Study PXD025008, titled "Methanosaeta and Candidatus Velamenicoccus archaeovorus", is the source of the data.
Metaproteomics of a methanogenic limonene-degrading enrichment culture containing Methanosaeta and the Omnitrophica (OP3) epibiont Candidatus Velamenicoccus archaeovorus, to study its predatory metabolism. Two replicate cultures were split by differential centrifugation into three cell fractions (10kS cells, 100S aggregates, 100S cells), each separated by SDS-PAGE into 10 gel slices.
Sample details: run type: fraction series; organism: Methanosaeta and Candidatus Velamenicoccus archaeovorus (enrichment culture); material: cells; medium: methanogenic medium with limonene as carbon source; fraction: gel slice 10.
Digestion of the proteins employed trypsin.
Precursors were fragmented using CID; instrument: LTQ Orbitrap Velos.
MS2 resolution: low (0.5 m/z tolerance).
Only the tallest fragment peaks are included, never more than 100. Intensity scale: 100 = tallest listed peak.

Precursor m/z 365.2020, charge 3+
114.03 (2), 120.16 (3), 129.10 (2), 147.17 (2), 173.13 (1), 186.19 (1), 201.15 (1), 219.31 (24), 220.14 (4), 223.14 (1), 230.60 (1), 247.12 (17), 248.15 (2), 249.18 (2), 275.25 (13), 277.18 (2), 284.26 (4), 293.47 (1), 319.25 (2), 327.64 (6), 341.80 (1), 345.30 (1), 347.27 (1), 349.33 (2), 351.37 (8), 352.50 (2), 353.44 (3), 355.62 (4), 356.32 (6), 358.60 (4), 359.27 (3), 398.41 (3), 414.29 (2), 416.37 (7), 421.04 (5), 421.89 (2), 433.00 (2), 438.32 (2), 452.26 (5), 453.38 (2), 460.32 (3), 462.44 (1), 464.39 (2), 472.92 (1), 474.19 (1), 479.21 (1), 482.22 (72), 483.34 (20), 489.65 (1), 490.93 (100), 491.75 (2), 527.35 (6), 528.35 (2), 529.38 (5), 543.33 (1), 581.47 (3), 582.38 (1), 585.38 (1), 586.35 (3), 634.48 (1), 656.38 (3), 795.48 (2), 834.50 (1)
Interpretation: [Acetyl]-AGKIDEYKK, 0.98
PTMs: acetylation on the N-terminus | Elemental formula: C49H80N12O16 | Precursor mass error: +2.4 ppm | Matched intensity: 53% | Stretches of unproven order: G2-K3, I4-D5
Assignments:
y2	275.25
y3	438.32
y4++	284.26
y6++	398.41
y8++	490.93
b5	527.35
b6	656.38
y8-H2O++ or y8-NH3++	482.22
b5 isotope	528.35